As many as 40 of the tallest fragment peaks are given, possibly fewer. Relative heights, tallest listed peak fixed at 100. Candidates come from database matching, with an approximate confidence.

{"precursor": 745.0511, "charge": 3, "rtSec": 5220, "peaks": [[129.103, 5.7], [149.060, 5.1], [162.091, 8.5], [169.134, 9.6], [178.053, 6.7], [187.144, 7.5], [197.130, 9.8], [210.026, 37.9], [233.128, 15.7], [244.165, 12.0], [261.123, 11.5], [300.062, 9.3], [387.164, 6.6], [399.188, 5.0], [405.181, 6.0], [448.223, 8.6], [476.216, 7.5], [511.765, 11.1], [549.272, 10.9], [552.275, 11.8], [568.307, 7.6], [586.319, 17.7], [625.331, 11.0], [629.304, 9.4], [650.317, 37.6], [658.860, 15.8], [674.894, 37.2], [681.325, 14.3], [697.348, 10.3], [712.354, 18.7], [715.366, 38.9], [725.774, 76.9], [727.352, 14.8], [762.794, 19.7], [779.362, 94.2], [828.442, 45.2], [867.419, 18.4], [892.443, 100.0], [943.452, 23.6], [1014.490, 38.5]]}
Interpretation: STPVSDGKQGVATLLETTGM[+15.9949]PK (90%)
Elemental formula: C94H161N25O35S
Calculated monoisotopic mass: 2232.1308 Da
Precursor mass error: +0.3 ppm
Matched intensity: 44%
Bond coverage: 6 of 21
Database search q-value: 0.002
Species: Chlamydomonas reinhardtii
Interpreted peaks:
- y8, 892.443
- y7, 779.362
- y8-64, 828.442
- y7-64, 715.366
- y6, 650.317
- y6-64, 586.319
- y2, 244.165
- y5, 549.272
- y4, 448.223
- y1-18, 129.103
- internal-PVSD, 399.188

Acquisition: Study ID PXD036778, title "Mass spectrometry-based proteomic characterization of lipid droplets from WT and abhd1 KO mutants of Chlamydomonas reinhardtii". This one is from Chlamydomonas reinhardtii. Recorded for this sample: material: isolated lipid droplets; treatment: nitrogen starvation; genotype: abhd1-2 knockout. Cleaved with trypsin. Which instrument? Q Exactive HF.